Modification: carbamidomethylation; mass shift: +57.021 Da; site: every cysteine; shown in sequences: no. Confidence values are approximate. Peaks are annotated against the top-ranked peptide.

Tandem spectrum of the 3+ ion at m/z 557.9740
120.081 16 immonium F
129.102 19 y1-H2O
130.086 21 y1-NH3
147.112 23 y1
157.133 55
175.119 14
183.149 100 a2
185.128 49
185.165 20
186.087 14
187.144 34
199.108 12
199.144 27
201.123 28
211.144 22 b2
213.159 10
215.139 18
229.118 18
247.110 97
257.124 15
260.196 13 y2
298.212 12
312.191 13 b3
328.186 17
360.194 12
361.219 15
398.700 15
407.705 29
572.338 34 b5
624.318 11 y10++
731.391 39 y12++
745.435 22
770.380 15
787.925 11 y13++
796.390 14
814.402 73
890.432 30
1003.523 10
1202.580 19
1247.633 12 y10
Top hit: PITIFQERDPTNIK (99%)
Modifications: none; Elemental formula: C75H122N20O23; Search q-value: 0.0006; Measured neutral mass: 1670.900 Da; Order taken from the database: Q6-N12

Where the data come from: The sample derives from Mus musculus. Recorded for this sample: genotype: wild type. For digestion, trypsin was used. Peptides were fragmented with HCD and the spectra were recorded on Q Exactive Plus.